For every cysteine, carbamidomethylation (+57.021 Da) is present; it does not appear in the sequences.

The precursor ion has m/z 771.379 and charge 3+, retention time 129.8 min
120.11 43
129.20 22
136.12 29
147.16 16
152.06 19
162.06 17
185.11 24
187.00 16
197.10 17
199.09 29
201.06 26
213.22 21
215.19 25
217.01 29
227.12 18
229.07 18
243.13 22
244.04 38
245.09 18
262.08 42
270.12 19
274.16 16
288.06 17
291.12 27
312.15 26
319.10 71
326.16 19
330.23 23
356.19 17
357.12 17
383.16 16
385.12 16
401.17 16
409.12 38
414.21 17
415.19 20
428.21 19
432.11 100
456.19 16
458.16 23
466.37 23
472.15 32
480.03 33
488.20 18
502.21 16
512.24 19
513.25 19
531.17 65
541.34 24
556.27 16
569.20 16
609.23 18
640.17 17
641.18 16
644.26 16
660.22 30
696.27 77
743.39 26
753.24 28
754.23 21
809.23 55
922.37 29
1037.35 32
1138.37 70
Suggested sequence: (ac)-FELVEGTDQITDLLSEAFDK
Assignment confidence: 0.85
Other contenders: anything else (0.15)
Bonds covered: 14 of 19 | Protein match: Uncharacterized protein (SPN3US_0212, G5DEV5) | Order taken from the database: F1-E2, G6-I10
Labelled peaks: 147.16 [y1]; 262.08 [y2]; 409.12 [y3]; 480.03 [y4]; 609.23 [y5]; 696.27 [y6]; 809.23 [y7]; 922.37 [y8]; 1037.35 [y9]; 1138.37 [y10]; 319.10 [b2]; 432.11 [b3]; 531.17 [b4]; 660.22 [b5]; 244.04 [y2-H2O]; 513.25 [b4-H2O]; 743.39 [b13-H2O²⁺]; 162.06 [a1]; 291.12 [a2]; 120.11 [immonium F]

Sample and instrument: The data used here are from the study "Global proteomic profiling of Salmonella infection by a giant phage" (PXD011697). This sample is of Salmonella phage SPN3US origin. The sample: material: cells; medium: M9CA medium with glucose. The protease used was trypsin. The spectra were recorded on Orbitrap Fusion Lumos. Fragment tolerance: 0.5 m/z.